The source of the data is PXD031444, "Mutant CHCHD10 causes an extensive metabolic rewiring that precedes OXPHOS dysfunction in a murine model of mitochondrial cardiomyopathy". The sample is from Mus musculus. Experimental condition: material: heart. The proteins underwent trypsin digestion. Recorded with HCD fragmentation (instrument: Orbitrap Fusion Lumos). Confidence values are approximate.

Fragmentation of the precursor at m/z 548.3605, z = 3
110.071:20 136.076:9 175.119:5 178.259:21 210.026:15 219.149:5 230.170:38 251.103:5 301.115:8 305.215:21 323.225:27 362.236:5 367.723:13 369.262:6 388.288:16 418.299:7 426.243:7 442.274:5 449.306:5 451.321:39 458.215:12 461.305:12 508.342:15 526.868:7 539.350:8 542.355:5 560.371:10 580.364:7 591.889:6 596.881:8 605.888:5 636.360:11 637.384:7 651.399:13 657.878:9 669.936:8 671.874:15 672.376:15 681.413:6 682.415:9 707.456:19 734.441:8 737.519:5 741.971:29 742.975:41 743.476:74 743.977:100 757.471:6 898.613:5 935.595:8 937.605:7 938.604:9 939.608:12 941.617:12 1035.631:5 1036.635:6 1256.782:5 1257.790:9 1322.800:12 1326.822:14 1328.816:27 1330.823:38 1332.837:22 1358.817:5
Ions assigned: y1 at 451.32; intact tag at 305.22; y3 at 651.40; b2 at 461.31; b3 at 560.37; b6++ at 596.88; y2 at 580.36; y5++ at 591.89; y4++ at 542.36; b1 at 362.24
Rank 1: [TMTpro]-GVVK[TMTpro]AEK[TMTpro] (0.90)
Modified residues: a TMTpro tag on the N-terminus, a TMTpro tag on K4 and a TMTpro tag on K7
Precursor error: -0.2 ppm
Share of listed intensity explained: 13%
Backbone bonds with an ion: 6 of 6
Measured neutral mass: 1642.060 Da
Order not shown by the fragments: none